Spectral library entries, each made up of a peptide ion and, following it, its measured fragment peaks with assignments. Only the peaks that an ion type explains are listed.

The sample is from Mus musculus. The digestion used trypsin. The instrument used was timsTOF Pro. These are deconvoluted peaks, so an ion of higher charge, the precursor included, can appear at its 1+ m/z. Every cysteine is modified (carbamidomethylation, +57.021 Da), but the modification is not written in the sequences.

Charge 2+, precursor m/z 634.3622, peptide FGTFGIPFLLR
245.126 16 int PF
278.148 17 a_3
288.134 31 b_3-H2O
306.143 60 b_3
401.289 13 y_3
492.223 49 b_5-H2O
523.308 26 y_9-H2O(2+)
548.350 19 y_4
551.821 16 y_10-H2O(2+)
605.308 74 b_6-H2O
628.382 37 y_5-NH3
645.407 999 y_5
758.489 70 y_6
815.512 398 y_7
962.579 156 y_8
1063.629 37 y_9
1120.647 58 y_10
Estimated confidence: 0.99

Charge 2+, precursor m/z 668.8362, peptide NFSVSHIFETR
234.122 14 a_2
262.117 40 b_2
276.165 20 y_2
331.138 36 b_3-H2O
349.149 17 b_3
405.208 18 y_3
430.208 32 b_4-H2O
494.764 10 y_8(2+)
517.242 13 b_5-H2O
535.246 14 b_5
552.276 113 y_4
611.814 56 y_10(2+)
644.316 25 a_6
648.333 16 y_5-NH3
659.832 20 parent-H2O(2+)
665.360 160 y_5
672.309 31 b_6
785.391 27 b_7
802.420 146 y_6
871.437 12 y_7-H2O
889.451 281 y_7
988.521 93 y_8
1061.501 19 b_9
1075.551 269 y_9
1204.615 12 y_10-H2O
1336.665 999 parent
Estimated confidence: 0.99